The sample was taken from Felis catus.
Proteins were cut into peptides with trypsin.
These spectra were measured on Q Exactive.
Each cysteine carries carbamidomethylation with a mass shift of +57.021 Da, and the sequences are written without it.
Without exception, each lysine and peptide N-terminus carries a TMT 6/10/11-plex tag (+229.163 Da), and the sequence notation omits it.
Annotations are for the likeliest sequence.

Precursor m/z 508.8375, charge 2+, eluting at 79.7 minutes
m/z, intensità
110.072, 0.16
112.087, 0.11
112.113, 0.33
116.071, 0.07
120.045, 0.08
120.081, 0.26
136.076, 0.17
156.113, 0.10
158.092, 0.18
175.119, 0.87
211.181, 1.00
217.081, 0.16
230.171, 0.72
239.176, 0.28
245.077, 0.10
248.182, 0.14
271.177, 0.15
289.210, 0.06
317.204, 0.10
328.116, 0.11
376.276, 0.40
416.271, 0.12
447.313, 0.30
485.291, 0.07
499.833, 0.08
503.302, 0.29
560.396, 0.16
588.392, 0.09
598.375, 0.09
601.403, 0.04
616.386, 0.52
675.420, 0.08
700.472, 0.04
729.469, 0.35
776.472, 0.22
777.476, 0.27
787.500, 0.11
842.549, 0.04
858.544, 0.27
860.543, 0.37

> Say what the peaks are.
y1: 175.12
y5: 601.40
y6: 700.47
b1: 317.20
b2: 416.27
b3: 503.30
b4: 616.39
b5: 729.47
b6: 842.55
y1-NH3: 158.09
y2-NH3: 271.18
b3-H2O: 485.29
b4-H2O: 598.38
a1: 289.21
a4: 588.39
prec-H2O^2: 499.83
immonium R-NH3: 112.09
cleaved tag: 230.17

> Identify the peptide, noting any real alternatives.
1) SVSLLLR, probability 99%